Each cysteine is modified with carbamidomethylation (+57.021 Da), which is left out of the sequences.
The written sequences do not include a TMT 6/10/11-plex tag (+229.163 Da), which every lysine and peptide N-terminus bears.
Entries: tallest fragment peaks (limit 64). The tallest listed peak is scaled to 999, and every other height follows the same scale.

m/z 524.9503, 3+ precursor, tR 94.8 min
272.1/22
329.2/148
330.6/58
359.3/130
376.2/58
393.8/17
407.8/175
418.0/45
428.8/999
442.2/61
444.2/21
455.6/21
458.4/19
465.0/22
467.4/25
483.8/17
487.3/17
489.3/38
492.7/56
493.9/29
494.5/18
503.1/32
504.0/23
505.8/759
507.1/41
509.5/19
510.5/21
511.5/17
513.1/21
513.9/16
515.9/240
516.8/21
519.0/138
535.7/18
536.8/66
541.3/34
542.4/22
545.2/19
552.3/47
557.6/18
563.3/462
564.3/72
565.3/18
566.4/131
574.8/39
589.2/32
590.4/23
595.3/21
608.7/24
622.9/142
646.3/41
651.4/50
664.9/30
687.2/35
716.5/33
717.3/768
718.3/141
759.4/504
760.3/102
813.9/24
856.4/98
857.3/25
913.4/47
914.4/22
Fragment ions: y8^2 at 428.8; b5 at 717.3; y10^2 at 505.8; y7 at 759.4; b3 at 563.3; b6^2 at 407.8; y3 at 329.2; b10^2 at 622.9; b5 13C at 718.3; precursor-H2O^3 at 519.0; b9^2 at 566.4; b1 or b5^2 at 359.3; y7 13C at 760.3; y8 at 856.4; b3 13C at 564.3; y4 at 442.2; y9 at 913.4; y6 at 646.3; y8 13C at 857.3; y9 13C at 914.4; y2 at 272.1
Sequence: EGFPGPP(ox)GFIGPR 90%
Molecular formula: C71[13C]4H110N17[15N]O19
Calculated mass: 1571.8299 Da
Precursor error: -0.5 ppm
Intensity explained: 77%
Bonds covered: 8 of 12
From protein: Collagen alpha-2(IV) chain (COL4A2, P08572)
Observed mass: 1571.829 Da

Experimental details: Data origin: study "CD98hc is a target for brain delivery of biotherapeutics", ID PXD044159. The sample was prepared from Homo sapiens. The protease here was trypsin. Acquisition details: instrument Orbitrap Fusion, fragmentation CID. Fragment masses are of low resolution, good to about 0.5 m/z.